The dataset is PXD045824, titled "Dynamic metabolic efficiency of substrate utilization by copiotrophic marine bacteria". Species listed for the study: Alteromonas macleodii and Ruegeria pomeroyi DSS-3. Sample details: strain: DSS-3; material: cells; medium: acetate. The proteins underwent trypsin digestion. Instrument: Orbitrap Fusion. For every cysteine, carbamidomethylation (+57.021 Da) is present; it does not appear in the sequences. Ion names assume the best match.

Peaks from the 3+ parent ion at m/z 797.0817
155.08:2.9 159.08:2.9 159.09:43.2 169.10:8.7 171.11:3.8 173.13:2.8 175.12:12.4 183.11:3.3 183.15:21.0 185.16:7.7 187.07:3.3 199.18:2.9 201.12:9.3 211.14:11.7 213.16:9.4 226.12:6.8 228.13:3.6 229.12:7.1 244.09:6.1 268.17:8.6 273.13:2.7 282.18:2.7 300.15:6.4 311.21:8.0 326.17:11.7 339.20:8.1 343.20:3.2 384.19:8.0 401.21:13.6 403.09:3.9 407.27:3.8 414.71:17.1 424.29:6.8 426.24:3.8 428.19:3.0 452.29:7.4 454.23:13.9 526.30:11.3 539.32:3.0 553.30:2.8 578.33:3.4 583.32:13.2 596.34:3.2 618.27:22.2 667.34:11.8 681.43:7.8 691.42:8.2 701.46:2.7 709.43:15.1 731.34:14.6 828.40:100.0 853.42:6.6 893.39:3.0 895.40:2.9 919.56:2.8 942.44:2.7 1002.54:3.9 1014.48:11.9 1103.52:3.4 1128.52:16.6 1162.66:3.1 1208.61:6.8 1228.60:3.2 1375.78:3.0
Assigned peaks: 175.12 is y1, 401.21 is y3, 618.27 is y5, 731.34 is y6, 828.40 is y7, 414.71 is y7 2+, 1014.48 is y8, 1128.52 is y9, 171.11 is b2, 268.17 is b3, 339.20 is b4, 452.29 is b5, 539.32 is b6, 596.34 is b7, 919.56 is b10, 1162.66 is b12, 384.19 is y3-NH3, 578.33 is b7-H2O, 691.42 is b8-H2O, 311.21 is a4, 424.29 is a5, 155.08 is int(GP), 169.10 is int(PA), 173.13 is int(LS-CO), 183.11 is int(LS-H2O), 183.15 is int(LP-CO), 201.12 is int(LS), 211.14 is int(LP), 226.12 is int(GPA), 228.13 is int(QV), 229.12 is int(LD), 244.09 is int(DQ), 282.18 is int(PAL), 326.17 is int(PLD), 426.24 is int(PALSG), 428.19 is int(PLGC), 454.23 is int(PLDQ), 553.30 is int(PLDQV), 667.34 is int(PLDQVN), 159.09 is immonium W
Putative IDs:
- LGPALSGLPLDQVNWPLGCPER: 99%
Modifications: only the fixed ones
Theoretical neutral mass: 2388.2260 Da
Intensity explained: 78%
Source protein: Glycosyl transferase CAP10 domain-containing protein (SPO0898, Q5LV04)
Taxon: Ruegeria pomeroyi
Residues the ladder does not order: L1-G2, L8-L10, D11-Q12, G18-C19, P20-E21